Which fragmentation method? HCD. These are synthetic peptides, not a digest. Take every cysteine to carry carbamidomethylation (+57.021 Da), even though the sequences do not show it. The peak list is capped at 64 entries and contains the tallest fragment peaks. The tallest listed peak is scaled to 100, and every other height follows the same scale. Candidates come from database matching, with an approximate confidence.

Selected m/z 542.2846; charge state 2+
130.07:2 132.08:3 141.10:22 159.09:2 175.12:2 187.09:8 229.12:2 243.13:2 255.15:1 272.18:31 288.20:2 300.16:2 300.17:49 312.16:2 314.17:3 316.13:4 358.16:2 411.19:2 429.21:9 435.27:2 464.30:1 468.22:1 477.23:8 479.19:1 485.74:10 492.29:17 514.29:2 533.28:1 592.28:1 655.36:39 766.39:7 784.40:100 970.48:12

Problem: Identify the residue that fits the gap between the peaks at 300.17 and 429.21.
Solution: That is a gap of 129.04, so it matches glutamate (E) (residue mass 129.04).

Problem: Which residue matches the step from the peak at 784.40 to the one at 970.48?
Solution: The spacing comes out at 186.08. That corresponds to tryptophan (W), residue mass 186.08.

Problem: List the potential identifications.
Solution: {"LWEYGFLR": 0.99}

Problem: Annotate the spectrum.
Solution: y1 +R at 175.12 | y2 +L at 288.20 | y3 +F at 435.27 | y4 +G at 492.29 | y5 +Y at 655.36 | y6 +E at 784.40 | y7 +W at 970.48 | y7(2+) at 485.74 | b2 +LW at 300.17 | b3 +E at 429.21 | b4 +Y at 592.28 | y6-H2O at 766.39 | y7-NH3(2+) at 477.23 | a2 at 272.18 | precursor-H2O(2+) at 533.28 | int(WE) at 316.13 | int(WEY) at 479.19 | imm. W at 159.09

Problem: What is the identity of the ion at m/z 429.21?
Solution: m/z 429.21 represents b3, namely the first 3 residues (LWE), charge 1+.